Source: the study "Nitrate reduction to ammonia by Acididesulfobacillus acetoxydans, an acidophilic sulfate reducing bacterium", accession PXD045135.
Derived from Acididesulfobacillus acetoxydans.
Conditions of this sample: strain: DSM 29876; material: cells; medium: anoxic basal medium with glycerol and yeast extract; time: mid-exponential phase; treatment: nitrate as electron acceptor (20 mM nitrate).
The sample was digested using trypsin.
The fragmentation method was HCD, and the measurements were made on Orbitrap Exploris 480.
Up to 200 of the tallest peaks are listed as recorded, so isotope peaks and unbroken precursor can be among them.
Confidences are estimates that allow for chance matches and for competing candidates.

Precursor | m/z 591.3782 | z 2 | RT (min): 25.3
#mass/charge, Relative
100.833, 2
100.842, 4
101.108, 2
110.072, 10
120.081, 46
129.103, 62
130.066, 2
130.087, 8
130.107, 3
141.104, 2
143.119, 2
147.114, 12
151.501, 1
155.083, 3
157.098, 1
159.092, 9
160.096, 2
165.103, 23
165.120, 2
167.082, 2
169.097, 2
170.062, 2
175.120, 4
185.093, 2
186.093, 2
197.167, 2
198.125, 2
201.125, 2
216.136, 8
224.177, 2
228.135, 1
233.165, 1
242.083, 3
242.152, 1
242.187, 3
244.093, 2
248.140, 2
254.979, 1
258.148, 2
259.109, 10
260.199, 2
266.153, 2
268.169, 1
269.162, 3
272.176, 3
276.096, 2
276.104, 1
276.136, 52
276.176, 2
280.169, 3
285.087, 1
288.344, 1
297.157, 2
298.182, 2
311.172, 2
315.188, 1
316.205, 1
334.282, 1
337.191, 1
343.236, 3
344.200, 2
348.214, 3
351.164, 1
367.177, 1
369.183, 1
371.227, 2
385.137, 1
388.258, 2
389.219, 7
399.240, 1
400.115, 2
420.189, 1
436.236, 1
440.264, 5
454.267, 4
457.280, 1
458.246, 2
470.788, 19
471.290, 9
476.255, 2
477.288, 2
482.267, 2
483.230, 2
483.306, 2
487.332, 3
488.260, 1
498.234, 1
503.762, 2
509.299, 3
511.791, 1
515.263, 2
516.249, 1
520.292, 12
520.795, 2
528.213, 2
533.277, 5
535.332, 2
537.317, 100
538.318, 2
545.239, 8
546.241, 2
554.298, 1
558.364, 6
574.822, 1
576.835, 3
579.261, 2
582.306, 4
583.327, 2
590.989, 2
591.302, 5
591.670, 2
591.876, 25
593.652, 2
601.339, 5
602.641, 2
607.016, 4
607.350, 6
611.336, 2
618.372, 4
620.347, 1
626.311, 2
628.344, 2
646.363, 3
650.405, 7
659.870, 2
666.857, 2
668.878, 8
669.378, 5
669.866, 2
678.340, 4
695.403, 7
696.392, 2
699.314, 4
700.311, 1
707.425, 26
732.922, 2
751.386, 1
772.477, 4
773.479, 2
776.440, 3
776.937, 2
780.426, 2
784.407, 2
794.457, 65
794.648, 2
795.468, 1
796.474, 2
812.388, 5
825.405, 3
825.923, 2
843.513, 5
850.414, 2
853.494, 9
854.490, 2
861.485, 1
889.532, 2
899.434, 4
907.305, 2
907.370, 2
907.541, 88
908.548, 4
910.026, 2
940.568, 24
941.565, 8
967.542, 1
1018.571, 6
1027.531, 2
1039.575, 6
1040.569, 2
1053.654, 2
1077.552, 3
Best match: no confident match
Seems to contain ions of: KWDDPGLSKPSLWGTHAVGALK, 4+, precursor 591.57. Ions: y1 at 147.114; y2 at 260.199; y4 at 388.258; b4 at 545.239; y6 at 558.364; b6 at 699.314; b7 at 812.388; y9 at 853.494; y10 at 1039.575